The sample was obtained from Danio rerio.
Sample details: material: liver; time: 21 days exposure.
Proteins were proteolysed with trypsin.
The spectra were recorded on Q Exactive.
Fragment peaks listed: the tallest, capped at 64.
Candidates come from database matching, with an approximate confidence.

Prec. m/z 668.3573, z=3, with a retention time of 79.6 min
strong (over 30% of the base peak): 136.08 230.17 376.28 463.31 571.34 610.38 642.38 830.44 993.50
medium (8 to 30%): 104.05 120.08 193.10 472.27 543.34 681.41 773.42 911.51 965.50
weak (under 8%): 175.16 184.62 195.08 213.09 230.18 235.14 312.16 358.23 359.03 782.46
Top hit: [TMT6plex]-QNVAMGYVETAFSK[TMT6plex] 99%
Theoretical neutral mass: 2002.0599 Da
Error: -4.9 ppm
Species: Danio rerio
Residues the ladder does not order: none
Peak assignments:
ion	m/z
Imm-M	104.05
Imm-F	120.08
Imm-Y	136.08
tag ion	230.17
b1	358.23
y1	376.28
y2	463.31
b2	472.27
a3	543.34
b3	571.34
y3	610.38
b4	642.38
y4	681.41
b5	773.42
y5	782.46
b6	830.44
y6	911.51
a7	965.50
b7	993.50